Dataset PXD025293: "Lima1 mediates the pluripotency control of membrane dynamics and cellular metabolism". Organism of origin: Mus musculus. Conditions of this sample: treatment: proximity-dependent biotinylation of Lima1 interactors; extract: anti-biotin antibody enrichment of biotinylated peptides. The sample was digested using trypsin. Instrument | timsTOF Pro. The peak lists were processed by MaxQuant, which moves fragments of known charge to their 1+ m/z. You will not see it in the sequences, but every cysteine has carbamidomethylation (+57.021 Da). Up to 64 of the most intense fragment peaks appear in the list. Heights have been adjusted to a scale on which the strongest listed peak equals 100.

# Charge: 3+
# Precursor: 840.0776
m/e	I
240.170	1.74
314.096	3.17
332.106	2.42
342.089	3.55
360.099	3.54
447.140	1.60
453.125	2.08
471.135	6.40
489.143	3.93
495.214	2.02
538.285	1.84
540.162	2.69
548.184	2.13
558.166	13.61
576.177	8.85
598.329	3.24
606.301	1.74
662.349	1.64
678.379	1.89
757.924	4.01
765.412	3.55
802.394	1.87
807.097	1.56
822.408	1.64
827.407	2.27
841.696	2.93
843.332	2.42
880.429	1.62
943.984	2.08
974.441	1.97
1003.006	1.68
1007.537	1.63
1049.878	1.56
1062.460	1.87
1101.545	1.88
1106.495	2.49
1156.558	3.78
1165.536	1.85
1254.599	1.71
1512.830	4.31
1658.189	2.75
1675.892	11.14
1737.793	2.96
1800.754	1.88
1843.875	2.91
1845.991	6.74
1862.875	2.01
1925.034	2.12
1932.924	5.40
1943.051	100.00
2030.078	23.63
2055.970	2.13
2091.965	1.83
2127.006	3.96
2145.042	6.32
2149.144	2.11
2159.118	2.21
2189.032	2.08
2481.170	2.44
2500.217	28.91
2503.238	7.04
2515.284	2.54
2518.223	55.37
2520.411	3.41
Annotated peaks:
598.329  y11 2+
1512.830  y14
1675.892  y15
1845.991  y17
1943.051  y18
2030.078  y19
2159.118  y20
360.099  b3
489.143  b4
576.177  b5
843.332  b8
1925.034  y18-H2O
342.089  b3-H2O
471.135  b4-H2O
558.166  b5-H2O
332.106  a3
548.184  a5
2518.223  precursor
Putative peptide: EDDESPGLYGFLHVIVHSATGFK - strong, 90%
Mods: none
Chemical formula: C115H168N28O36
Share of listed intensity explained: 64%
Precursor neutral mass: 2517.211 Da
Order not shown by the fragments: E1-D3, G7-L8, G10-L12, H13-K23